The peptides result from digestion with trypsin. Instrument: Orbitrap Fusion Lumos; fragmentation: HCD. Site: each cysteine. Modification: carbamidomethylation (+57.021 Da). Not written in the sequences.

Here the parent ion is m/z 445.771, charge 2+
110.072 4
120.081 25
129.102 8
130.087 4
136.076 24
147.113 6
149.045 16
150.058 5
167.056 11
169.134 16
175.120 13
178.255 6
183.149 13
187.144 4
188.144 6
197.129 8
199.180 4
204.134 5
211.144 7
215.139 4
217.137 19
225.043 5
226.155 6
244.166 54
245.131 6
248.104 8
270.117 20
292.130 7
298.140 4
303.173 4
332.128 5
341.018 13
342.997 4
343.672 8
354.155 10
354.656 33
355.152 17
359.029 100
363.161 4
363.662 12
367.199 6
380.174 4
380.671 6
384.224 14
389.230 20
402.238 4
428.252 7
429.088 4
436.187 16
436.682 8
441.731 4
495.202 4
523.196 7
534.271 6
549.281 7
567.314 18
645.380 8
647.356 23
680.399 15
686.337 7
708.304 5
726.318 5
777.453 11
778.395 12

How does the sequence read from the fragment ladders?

Given a precursor m/z of 445.771 and a charge of 2+, the neutral mass equals 889.527 Da.

y series (read from the C-terminus; start 19.018, water plus a proton):
y1 147.113: +128.095 = K
y2 204.134: +57.021 = G
y3 367.199: +163.065 = Y
y5 567.314: +200.115 = possibly L/I + S, or T + V
y6 680.399: +113.085 = L/I
y7 777.453: +97.054 = P
The last y ion falls 113.08 short of MH+, which corresponds to L/I

The steps fix LPL{200.115}YGK, where a mass stands for residues that they leave open. I and L are not distinguished.

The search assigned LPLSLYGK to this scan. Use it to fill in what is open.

The gap of 200.115 is SL, calculated 200.116.
Total: 889.527 Da calculated, 889.527 Da from the precursor.

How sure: very strong, 99%
Annotation: 129.102 is y1-H2O; 130.087 is y1-NH3; 136.076 is immonium Y; 147.113 is y1; 183.149 is a2; 204.134 is y2; 211.144 is b2; 367.199 is y3; 389.230 is y7^2+; 567.314 is y5; 680.399 is y6; 777.453 is y7